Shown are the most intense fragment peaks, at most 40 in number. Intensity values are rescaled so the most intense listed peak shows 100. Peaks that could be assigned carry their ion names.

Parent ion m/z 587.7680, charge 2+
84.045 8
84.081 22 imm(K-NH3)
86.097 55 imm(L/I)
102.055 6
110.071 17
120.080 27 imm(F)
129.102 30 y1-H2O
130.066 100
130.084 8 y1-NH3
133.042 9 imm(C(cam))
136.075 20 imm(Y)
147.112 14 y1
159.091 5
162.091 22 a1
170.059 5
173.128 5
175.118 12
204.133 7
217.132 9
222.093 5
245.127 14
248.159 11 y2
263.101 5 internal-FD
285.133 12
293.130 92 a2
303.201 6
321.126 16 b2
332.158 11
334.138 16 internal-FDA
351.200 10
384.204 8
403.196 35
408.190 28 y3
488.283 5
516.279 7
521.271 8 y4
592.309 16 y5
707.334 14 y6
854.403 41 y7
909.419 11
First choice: (+26)-YMFDALC(cam)TK
Confidence: 80%
Could also be: -
Precursor neutral mass: 1173.521 Da

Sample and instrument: The peptides come from proteins digested with trypsin.